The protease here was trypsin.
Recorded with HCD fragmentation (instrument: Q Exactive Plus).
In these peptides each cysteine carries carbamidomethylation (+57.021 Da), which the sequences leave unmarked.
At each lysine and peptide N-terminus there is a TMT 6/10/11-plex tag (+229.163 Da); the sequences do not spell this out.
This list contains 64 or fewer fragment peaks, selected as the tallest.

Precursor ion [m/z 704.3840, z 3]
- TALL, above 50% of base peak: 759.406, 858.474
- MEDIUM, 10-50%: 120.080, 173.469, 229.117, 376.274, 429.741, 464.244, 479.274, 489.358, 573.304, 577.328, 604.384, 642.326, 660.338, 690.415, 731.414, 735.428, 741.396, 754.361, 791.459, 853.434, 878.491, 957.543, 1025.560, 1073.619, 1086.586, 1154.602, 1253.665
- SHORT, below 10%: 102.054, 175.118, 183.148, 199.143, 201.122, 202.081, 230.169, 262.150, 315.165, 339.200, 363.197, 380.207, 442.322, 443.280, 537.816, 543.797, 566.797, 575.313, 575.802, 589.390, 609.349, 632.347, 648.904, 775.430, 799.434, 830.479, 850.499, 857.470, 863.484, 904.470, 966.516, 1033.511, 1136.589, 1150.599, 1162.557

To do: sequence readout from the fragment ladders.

Since the precursor at m/z 704.3840 has charge 3+, its neutral mass is 2110.130 Da.

Series: y; read from: C-terminus; start: water plus a proton (19.018):
y1 175.118: +156.100 = R
y2 262.150: +87.032 = S
y3 363.197: +101.047 = T
y4 464.244: +101.047 = T
y5 577.328: +113.084 = L/I
y6 690.415: +113.087 = L/I
y7 791.459: +101.044 = T
y8 878.491: +87.032 = S
y9 1025.560: +147.069 = F
y10 1154.602: +129.042 = E
y11 1253.665: +99.063 = V
Step from the final y ion to the whole peptide (MH+): 857.47 = a gap, not read here

Reading the b ions from the N-terminus, with a proton (1.007) as the start:
b? 573.304: +572.297 = a gap, not read here
b? 660.338: +87.034 = S
b? 759.406: +99.068 = V
b? 858.474: +99.068 = V
b? 957.543: +99.069 = V
b? 1086.586: +129.043 = E

What the steps support is [572.297]SVVVEFSTLLTTSR; they leave the rest open. Mass does not tell L from I, so L stands for either.

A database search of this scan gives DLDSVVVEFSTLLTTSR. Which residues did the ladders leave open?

- (+229.16)-DLD: calculated 572.301, observed 572.297
The peptide's calculated mass is 2110.136 Da.

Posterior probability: 0.99
Ion assignments: 102.054 = imm. E | 120.080 = imm. F | 175.118 = y1 | 199.143 = internal VV | 201.122 = internal LD-CO | 229.117 = internal LD | 230.169 = whole tag | 262.150 = y2 | 363.197 = y3 | 464.244 = y4 | 573.304 = b3 | 577.328 = y5 | 632.347 = a4 | 642.326 = b4-H2O | 660.338 = b4 | 690.415 = y6 | 731.414 = a5 | 741.396 = b5-H2O | 759.406 = b5 | 791.459 = y7 | 830.479 = a6 | 858.474 = b6 | 878.491 = y8 | 957.543 = b7 | 1025.560 = y9 | 1086.586 = b8 | 1136.589 = y10-H2O | 1154.602 = y10 | 1253.665 = y11